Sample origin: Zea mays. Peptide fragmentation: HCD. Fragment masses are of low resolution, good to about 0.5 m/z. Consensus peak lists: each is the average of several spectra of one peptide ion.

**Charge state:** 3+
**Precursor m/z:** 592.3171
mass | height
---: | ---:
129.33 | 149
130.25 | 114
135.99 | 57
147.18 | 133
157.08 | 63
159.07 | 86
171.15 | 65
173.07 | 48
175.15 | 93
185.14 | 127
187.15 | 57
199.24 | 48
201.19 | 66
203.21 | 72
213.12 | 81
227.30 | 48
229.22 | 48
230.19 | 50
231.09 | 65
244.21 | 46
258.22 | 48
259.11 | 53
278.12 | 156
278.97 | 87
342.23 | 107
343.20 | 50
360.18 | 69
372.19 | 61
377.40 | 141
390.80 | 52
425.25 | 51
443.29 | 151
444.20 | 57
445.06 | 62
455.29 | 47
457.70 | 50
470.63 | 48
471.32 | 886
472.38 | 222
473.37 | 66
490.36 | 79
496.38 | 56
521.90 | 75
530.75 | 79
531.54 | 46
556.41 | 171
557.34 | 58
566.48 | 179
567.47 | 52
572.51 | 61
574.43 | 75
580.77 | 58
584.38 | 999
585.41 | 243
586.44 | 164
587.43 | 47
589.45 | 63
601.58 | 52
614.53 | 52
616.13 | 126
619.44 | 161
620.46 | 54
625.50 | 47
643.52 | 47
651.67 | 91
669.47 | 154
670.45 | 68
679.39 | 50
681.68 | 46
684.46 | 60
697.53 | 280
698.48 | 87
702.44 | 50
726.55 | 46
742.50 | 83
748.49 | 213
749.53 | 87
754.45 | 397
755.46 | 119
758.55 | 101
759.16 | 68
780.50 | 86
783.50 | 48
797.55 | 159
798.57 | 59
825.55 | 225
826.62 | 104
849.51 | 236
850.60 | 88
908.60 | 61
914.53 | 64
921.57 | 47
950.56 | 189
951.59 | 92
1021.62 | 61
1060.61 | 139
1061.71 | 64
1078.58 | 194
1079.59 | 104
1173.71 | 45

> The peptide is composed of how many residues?
A total of 16 residues.

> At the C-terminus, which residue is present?
Lysine, K.

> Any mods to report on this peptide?
No, none.

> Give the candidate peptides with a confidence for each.
RANEIIGATTEELVMK (very strong)

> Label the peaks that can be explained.
147.18 = y1, 278.12 = y2, 377.40 = y3, 490.36 = y4, 619.44 = y5, 748.49 = y6, 849.51 = y7, 950.56 = y8, 1021.62 = y9, 1078.58 = y10, 342.23 = b3, 471.32 = b4, 584.38 = b5, 697.53 = b6, 754.45 = b7, 825.55 = b8, 643.52 = b12++, 1060.61 = y10-H2O, 1173.71 = y11-H2O, 908.60 = b9-H2O, 443.29 = a4, 556.41 = a5, 669.47 = a6, 585.41 = b5 isotope, 620.46 = y5 isotope, 698.48 = b6 isotope, 755.46 = b7 isotope, 826.62 = b8 isotope, 850.60 = y7 isotope, 951.59 = y8 isotope, 1061.71 = y10-H2O isotope, 1079.59 = y10 isotope

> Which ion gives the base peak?
For m/z 584.38, the assignment is b5: the first 5 residues (RANEI), charge 1+.

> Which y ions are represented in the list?
y1, y2, y3, y4, y5, y6, y7, y8, y9 and y10.